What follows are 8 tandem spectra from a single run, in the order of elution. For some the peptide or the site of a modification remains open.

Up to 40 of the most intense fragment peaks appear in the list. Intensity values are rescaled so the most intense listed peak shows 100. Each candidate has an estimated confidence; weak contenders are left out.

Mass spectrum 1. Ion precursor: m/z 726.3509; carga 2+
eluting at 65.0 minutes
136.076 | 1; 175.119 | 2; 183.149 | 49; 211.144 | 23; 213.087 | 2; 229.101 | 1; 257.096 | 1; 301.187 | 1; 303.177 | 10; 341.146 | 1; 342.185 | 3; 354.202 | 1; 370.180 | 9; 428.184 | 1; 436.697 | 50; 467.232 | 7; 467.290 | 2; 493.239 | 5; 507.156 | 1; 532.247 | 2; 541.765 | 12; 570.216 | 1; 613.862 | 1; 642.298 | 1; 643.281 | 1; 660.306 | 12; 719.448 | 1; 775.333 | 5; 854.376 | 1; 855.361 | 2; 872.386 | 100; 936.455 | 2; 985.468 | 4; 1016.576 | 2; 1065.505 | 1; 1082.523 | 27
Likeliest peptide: C(pyrocam)LIPLPDQNDGAR
Certainty: fair, 75%
Runners-up: -
Fragment ions:
136.076 | 1 <?>; 175.119 | 2 <y1>; 183.149 | 49 <int IP-CO>; 211.144 | 23 <int IP>; 213.087 | 2 <int PD>; 229.101 | 1 <a2>; 257.096 | 1 <b2>; 301.187 | 1 <?>; 303.177 | 10 <y3>; 341.146 | 1 <int PDQ>; 342.185 | 3 <a3>; 354.202 | 1 <?>; 370.180 | 9 <b3>; 428.184 | 1 <y8-NH3++>; 436.697 | 50 <y8++>; 467.232 | 7 <b4>; 467.290 | 2 <?>; 493.239 | 5 <y9++>; 507.156 | 1 <?>; 532.247 | 2 <y5>; 541.765 | 12 <y10++>; 570.216 | 1 <int PDQND>; 613.862 | 1 <?>; 642.298 | 1 <y6-H2O>; 643.281 | 1 <y6-NH3>; 660.306 | 12 <y6>; 719.448 | 1 <?>; 775.333 | 5 <y7>; 854.376 | 1 <y8-H2O>; 855.361 | 2 <y8-NH3>; 872.386 | 100 <y8>; 936.455 | 2 <?>; 985.468 | 4 <y9>; 1016.576 | 2 <?>; 1065.505 | 1 <y10-NH3>; 1082.523 | 27 <y10>

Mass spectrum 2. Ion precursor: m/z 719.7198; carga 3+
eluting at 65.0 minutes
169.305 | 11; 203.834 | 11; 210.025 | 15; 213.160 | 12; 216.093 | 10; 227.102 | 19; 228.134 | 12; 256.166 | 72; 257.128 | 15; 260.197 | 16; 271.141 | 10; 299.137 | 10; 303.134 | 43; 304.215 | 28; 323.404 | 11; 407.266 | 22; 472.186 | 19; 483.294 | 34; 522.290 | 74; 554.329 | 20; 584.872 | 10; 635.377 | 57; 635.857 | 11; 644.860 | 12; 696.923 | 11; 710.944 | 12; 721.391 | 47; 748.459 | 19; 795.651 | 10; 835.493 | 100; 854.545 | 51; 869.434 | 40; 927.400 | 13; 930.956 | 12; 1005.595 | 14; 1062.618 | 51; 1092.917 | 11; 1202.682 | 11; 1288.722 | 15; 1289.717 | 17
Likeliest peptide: AAIVQAAEDPEGGLSLIN(deam)FIK
Certainty: firm, 99%
Runners-up: -
Bond coverage: 12 of 20
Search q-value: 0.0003
From protein: Slr1506 protein (slr1506, P73946)
Residues: 175-195
Fragment ions:
169.305 | 11 <?>; 203.834 | 11 <?>; 210.025 | 15 <?>; 213.160 | 12 <int IV>; 216.093 | 10 <?>; 227.102 | 19 <int PE>; 228.134 | 12 <int VQ>; 256.166 | 72 <b3>; 257.128 | 15 <?>; 260.197 | 16 <y2>; 271.141 | 10 <int QAA>; 299.137 | 10 <?>; 303.134 | 43 <?>; 304.215 | 28 <?>; 323.404 | 11 <?>; 407.266 | 22 <y3>; 472.186 | 19 <?>; 483.294 | 34 <b5>; 522.290 | 74 <y4>; 554.329 | 20 <b6>; 584.872 | 10 <?>; 635.377 | 57 <y5>; 635.857 | 11 <y12-H2O++>; 644.860 | 12 <y12++>; 696.923 | 11 <?>; 710.944 | 12 <?>; 721.391 | 47 <?>; 748.459 | 19 <y6>; 795.651 | 10 <?>; 835.493 | 100 <y7>; 854.545 | 51 <?>; 869.434 | 40 <b9>; 927.400 | 13 <?>; 930.956 | 12 <?>; 1005.595 | 14 <y9>; 1062.618 | 51 <y10>; 1092.917 | 11 <?>; 1202.682 | 11 <?>; 1288.722 | 15 <y12>; 1289.717 | 17 <y12 M+1>

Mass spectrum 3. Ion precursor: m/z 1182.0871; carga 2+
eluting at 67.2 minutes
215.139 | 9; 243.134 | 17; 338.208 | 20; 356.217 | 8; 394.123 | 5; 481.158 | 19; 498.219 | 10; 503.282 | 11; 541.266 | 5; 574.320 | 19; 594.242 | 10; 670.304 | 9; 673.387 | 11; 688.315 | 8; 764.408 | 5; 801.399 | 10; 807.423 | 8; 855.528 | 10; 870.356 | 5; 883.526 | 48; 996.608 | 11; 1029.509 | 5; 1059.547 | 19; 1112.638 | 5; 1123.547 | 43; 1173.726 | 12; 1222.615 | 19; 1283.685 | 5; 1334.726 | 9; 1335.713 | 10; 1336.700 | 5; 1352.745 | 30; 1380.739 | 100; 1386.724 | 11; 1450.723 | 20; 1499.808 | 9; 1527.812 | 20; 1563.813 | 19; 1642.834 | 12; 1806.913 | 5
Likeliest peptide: ELLSDYDFPGDDIPIVAGS(fo)ALK
Certainty: good, 85%
Runners-up: -
Bond coverage: 11 of 21
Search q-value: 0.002
From protein: Elongation factor Tu (tuf, P74227)
Residues: 156-177
Fragment ions:
215.139 | 9 <a2>; 243.134 | 17 <b2>; 338.208 | 20 <b3-H2O>; 356.217 | 8 <b3>; 394.123 | 5 <int DYD>; 481.158 | 19 <int SDYD>; 498.219 | 10 <int PGDDI>; 503.282 | 11 <y5>; 541.266 | 5 <?>; 574.320 | 19 <y6>; 594.242 | 10 <?>; 670.304 | 9 <?>; 673.387 | 11 <y7>; 688.315 | 8 <?>; 764.408 | 5 <y15++>; 801.399 | 10 <?>; 807.423 | 8 <?>; 855.528 | 10 <?>; 870.356 | 5 <?>; 883.526 | 48 <y9>; 996.608 | 11 <y10>; 1029.509 | 5 <?>; 1059.547 | 19 <?>; 1112.638 | 5 <?>; 1123.547 | 43 <?>; 1173.726 | 12 <?>; 1222.615 | 19 <?>; 1283.685 | 5 <y13>; 1334.726 | 9 <?>; 1335.713 | 10 <?>; 1336.700 | 5 <?>; 1352.745 | 30 <?>; 1380.739 | 100 <y14>; 1386.724 | 11 <?>; 1450.723 | 20 <?>; 1499.808 | 9 <?>; 1527.812 | 20 <y15>; 1563.813 | 19 <?>; 1642.834 | 12 <y16>; 1806.913 | 5 <?>

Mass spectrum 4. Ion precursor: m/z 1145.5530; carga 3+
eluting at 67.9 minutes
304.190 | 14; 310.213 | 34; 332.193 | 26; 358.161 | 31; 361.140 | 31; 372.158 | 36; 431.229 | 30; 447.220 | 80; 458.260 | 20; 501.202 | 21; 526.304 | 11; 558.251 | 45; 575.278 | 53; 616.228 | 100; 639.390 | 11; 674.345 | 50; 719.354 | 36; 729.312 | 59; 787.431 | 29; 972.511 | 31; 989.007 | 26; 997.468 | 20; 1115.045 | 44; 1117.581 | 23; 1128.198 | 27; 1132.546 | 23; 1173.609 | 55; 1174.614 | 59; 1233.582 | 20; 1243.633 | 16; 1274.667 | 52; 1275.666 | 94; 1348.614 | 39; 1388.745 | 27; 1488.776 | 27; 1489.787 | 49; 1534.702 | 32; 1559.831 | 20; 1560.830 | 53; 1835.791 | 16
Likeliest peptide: SFPVILSDGAQQMLLDGQWDTC(cam)GQLVQN(deam)QGK
Certainty: good, 90%
Runners-up: -
Bond coverage: 12 of 30
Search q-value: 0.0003
From protein: 3-isopropylmalate dehydratase small subunit (leuD, P74207)
Residues: 152-182
Fragment ions:
304.190 | 14 <?>; 310.213 | 34 <int PVI>; 332.193 | 26 <y3>; 358.161 | 31 <?>; 361.140 | 31 <?>; 372.158 | 36 <?>; 431.229 | 30 <b4>; 447.220 | 80 <y4>; 458.260 | 20 <?>; 501.202 | 21 <?>; 526.304 | 11 <b5-H2O>; 558.251 | 45 <y5-NH3>; 575.278 | 53 <y5>; 616.228 | 100 <?>; 639.390 | 11 <b6-H2O>; 674.345 | 50 <y6>; 719.354 | 36 <?>; 729.312 | 59 <?>; 787.431 | 29 <y7>; 972.511 | 31 <y9>; 989.007 | 26 <?>; 997.468 | 20 <?>; 1115.045 | 44 <?>; 1117.581 | 23 <?>; 1128.198 | 27 <?>; 1132.546 | 23 <y10>; 1173.609 | 55 <?>; 1174.614 | 59 <?>; 1233.582 | 20 <y11>; 1243.633 | 16 <b12>; 1274.667 | 52 <?>; 1275.666 | 94 <?>; 1348.614 | 39 <y12>; 1388.745 | 27 <?>; 1488.776 | 27 <?>; 1489.787 | 49 <?>; 1534.702 | 32 <y13>; 1559.831 | 20 <?>; 1560.830 | 53 <?>; 1835.791 | 16 <?>

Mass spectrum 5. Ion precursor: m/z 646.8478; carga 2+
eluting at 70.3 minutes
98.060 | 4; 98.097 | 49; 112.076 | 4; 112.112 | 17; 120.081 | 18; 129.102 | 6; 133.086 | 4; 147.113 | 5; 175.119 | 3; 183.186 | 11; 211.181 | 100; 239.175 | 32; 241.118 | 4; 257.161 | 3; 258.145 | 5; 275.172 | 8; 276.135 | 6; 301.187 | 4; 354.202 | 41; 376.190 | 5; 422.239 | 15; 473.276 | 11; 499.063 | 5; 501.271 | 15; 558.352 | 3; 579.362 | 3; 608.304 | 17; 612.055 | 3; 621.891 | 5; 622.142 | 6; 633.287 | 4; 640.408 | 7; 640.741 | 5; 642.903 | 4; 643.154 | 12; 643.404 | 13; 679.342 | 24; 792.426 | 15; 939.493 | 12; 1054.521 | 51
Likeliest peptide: (+26)-IVDFLAGEFQK
Certainty: good, 85%
Runners-up: -
Bond coverage: 8 of 10
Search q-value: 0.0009
From protein: Chaperone protein DnaK2 (dnaK2, P22358)
Residues: 231-241
Fragment ions:
98.060 | 4 <?>; 98.097 | 49 <?>; 112.076 | 4 <?>; 112.112 | 17 <a1>; 120.081 | 18 <immonium F>; 129.102 | 6 <y1-H2O>; 133.086 | 4 <?>; 147.113 | 5 <y1>; 175.119 | 3 <?>; 183.186 | 11 <?>; 211.181 | 100 <a2>; 239.175 | 32 <b2>; 241.118 | 4 <?>; 257.161 | 3 <y2-H2O>; 258.145 | 5 <y2-NH3>; 275.172 | 8 <y2>; 276.135 | 6 <int FQ>; 301.187 | 4 <?>; 354.202 | 41 <b3>; 376.190 | 5 <int DFL>; 422.239 | 15 <y3>; 473.276 | 11 <a4>; 499.063 | 5 <?>; 501.271 | 15 <b4>; 558.352 | 3 <?>; 579.362 | 3 <?>; 608.304 | 17 <y5>; 612.055 | 3 <?>; 621.891 | 5 <?>; 622.142 | 6 <?>; 633.287 | 4 <?>; 640.408 | 7 <?>; 640.741 | 5 <?>; 642.903 | 4 <?>; 643.154 | 12 <?>; 643.404 | 13 <?>; 679.342 | 24 <y6>; 792.426 | 15 <y7>; 939.493 | 12 <y8>; 1054.521 | 51 <y9>

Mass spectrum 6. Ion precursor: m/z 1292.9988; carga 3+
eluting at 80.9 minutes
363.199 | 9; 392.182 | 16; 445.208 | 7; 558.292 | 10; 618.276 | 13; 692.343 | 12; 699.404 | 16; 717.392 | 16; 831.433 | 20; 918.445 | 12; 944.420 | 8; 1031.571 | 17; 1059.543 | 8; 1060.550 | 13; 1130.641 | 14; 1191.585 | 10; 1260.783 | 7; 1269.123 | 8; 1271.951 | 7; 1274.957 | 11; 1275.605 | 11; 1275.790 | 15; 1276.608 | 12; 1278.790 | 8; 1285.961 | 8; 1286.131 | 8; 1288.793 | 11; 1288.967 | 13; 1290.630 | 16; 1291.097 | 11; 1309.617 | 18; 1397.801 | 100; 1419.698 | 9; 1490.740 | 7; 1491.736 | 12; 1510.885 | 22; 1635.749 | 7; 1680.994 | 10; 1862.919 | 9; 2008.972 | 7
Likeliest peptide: DLYPEPPPPGM(ox)VPSC(cam)SEGGVLGILPGIVGTIQATEALK selected as M+1
Certainty: tentative, 55%
Runners-up: -
Fragment ions:
363.199 | 9 <?>; 392.182 | 16 <b3>; 445.208 | 7 <?>; 558.292 | 10 <?>; 618.276 | 13 <b5>; 692.343 | 12 <?>; 699.404 | 16 <y14++>; 717.392 | 16 <?>; 831.433 | 20 <?>; 918.445 | 12 <?>; 944.420 | 8 <?>; 1031.571 | 17 <y10>; 1059.543 | 8 <?>; 1060.550 | 13 <?>; 1130.641 | 14 <y11>; 1191.585 | 10 <?>; 1260.783 | 7 <?>; 1269.123 | 8 <?>; 1271.951 | 7 <?>; 1274.957 | 11 <?>; 1275.605 | 11 <?>; 1275.790 | 15 <?>; 1276.608 | 12 <?>; 1278.790 | 8 <?>; 1285.961 | 8 <?>; 1286.131 | 8 <?>; 1288.793 | 11 <?>; 1288.967 | 13 <?>; 1290.630 | 16 <?>; 1291.097 | 11 <?>; 1309.617 | 18 <b12>; 1397.801 | 100 <y14>; 1419.698 | 9 <?>; 1490.740 | 7 <?>; 1491.736 | 12 <?>; 1510.885 | 22 <y15>; 1635.749 | 7 <?>; 1680.994 | 10 <y17>; 1862.919 | 9 <?>; 2008.972 | 7 <?>

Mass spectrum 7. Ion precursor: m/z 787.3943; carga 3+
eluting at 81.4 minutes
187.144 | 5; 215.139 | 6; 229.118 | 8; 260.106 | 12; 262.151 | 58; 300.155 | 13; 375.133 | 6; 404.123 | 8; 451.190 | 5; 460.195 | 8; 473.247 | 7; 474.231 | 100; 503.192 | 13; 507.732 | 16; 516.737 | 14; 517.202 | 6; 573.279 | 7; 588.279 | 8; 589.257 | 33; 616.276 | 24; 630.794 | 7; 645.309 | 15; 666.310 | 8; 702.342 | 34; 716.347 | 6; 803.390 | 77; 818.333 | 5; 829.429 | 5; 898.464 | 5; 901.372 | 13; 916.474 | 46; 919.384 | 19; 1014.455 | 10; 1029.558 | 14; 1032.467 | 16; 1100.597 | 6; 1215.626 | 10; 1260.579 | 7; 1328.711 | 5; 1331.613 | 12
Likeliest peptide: VC(cam)DQISDTILDALLTLDPN(deam)SR
Certainty: firm, 99%
Runners-up: -
Bond coverage: 17 of 20
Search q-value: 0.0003
From protein: S-adenosylmethionine synthase (metK, P72871)
Residues: 26-46
Fragment ions:
187.144 | 5 <int TI-CO>; 215.139 | 6 <int TI>; 229.118 | 8 <int LD>; 260.106 | 12 <b2>; 262.151 | 58 <y2>; 300.155 | 13 <int LDA>; 375.133 | 6 <b3>; 404.123 | 8 <int C(cam)DQ>; 451.190 | 5 <?>; 460.195 | 8 <?>; 473.247 | 7 <?>; 474.231 | 100 <y4>; 503.192 | 13 <b4>; 507.732 | 16 <?>; 516.737 | 14 <?>; 517.202 | 6 <?>; 573.279 | 7 <?>; 588.279 | 8 <a5>; 589.257 | 33 <y5>; 616.276 | 24 <b5>; 630.794 | 7 <?>; 645.309 | 15 <?>; 666.310 | 8 <?>; 702.342 | 34 <y6>; 716.347 | 6 <?>; 803.390 | 77 <y7>; 818.333 | 5 <b7>; 829.429 | 5 <y15++>; 898.464 | 5 <y8-H2O>; 901.372 | 13 <b8-H2O>; 916.474 | 46 <y8>; 919.384 | 19 <b8>; 1014.455 | 10 <b9-H2O>; 1029.558 | 14 <y9>; 1032.467 | 16 <b9>; 1100.597 | 6 <y10>; 1215.626 | 10 <y11>; 1260.579 | 7 <b11>; 1328.711 | 5 <y12>; 1331.613 | 12 <b12>

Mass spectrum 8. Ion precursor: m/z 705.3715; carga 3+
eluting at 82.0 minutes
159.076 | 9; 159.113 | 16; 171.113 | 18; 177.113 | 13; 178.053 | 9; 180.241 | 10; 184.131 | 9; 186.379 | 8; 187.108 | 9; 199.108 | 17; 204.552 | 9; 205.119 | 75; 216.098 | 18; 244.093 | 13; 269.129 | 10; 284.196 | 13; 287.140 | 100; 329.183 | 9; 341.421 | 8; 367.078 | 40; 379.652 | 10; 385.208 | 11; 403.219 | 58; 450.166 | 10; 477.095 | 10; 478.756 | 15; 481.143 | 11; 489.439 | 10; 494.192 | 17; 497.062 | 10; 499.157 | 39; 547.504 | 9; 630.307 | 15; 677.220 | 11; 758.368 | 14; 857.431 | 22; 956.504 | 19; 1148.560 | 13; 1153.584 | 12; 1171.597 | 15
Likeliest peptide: ASN(deam)SVGLGAVVSQLLAENPTSV
Certainty: good, 85%
Runners-up: -
Bond coverage: 8 of 21
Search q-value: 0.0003
From protein: UDP-N-acetylmuramoyl-tripeptide--D-alanyl-D-alanine ligase (murF, P45450)
Residues: 433-454
Fragment ions:
159.076 | 9 <b2>; 159.113 | 16 <?>; 171.113 | 18 <?>; 177.113 | 13 <?>; 178.053 | 9 <?>; 180.241 | 10 <?>; 184.131 | 9 <?>; 186.379 | 8 <?>; 187.108 | 9 <y2-H2O>; 199.108 | 17 <?>; 204.552 | 9 <?>; 205.119 | 75 <y2>; 216.098 | 18 <?>; 244.093 | 13 <?>; 269.129 | 10 <?>; 284.196 | 13 <?>; 287.140 | 100 <?>; 329.183 | 9 <int SQL>; 341.421 | 8 <?>; 367.078 | 40 <?>; 379.652 | 10 <?>; 385.208 | 11 <y4-H2O>; 403.219 | 58 <y4>; 450.166 | 10 <?>; 477.095 | 10 <?>; 478.756 | 15 <?>; 481.143 | 11 <?>; 489.439 | 10 <?>; 494.192 | 17 <?>; 497.062 | 10 <?>; 499.157 | 39 <?>; 547.504 | 9 <?>; 630.307 | 15 <b7>; 677.220 | 11 <?>; 758.368 | 14 <b9>; 857.431 | 22 <b10>; 956.504 | 19 <b11>; 1148.560 | 13 <?>; 1153.584 | 12 <b13-H2O>; 1171.597 | 15 <b13>

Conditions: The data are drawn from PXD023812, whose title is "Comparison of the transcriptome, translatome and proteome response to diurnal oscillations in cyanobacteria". Sample source (organism): Synechocystis sp. PCC 6803 substr. GT-I. Conditions of this sample: strain: PCC 6803 substrain GT-I; material: cells; medium: BG-11; setting: turbidostat photobioreactor, artificial day-night light regime, 7% CO2. Digestion enzyme: trypsin. Instrument: Q Exactive HF; fragmentation: HCD.